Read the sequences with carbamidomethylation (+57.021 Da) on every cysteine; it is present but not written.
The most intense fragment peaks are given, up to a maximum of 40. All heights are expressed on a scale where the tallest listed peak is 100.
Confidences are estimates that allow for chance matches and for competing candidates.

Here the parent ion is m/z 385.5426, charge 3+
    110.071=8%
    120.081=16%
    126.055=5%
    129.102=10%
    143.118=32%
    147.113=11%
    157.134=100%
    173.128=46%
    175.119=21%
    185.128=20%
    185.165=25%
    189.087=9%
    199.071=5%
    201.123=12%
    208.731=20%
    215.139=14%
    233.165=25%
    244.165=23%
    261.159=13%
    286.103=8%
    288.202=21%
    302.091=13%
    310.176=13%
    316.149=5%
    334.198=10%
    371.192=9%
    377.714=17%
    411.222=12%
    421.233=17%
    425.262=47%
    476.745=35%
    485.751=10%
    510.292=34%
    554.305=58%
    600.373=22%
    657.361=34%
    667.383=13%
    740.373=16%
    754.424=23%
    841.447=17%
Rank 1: ALESSIEHLR (secure)
Modified residues: none
Precursor error: -2.7 ppm
Explained intensity: 56%
Backbone bonds with an ion: 8 of 9
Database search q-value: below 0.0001
Source protein: Ferredoxin--NADP reductase (BSQ49_08185, A0A3Q8CM92)
Species: Liquorilactobacillus hordei
Observed mass: 1153.606 Da
Stretches of unproven order: A1-L2
Fragment assignments: 175.119 = y1, 288.202 = y2, 425.262 = y3, 554.305 = y4, 667.383 = y5, 334.198 = y5^2, 754.424 = y6, 377.714 = y6^2, 841.447 = y7, 421.233 = y7^2, 485.751 = y8^2, 185.128 = b2, 476.745 = y8-H2O^2, 157.134 = a2, 173.128 = internal-SI-CO, 201.123 = internal-SI, 110.071 = H immonium

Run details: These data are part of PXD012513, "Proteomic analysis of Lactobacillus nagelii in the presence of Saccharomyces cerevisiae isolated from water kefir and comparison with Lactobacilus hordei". Experimental condition: organism: Liquorilactobacillus hordei; strain: TMW 1.1822; material: whole culture cells; treatment: none (single culture); time: 10 hour; medium: water kefir medium. The digest was prepared with trypsin. Precursors were fragmented using HCD; instrument: Q Exactive HF.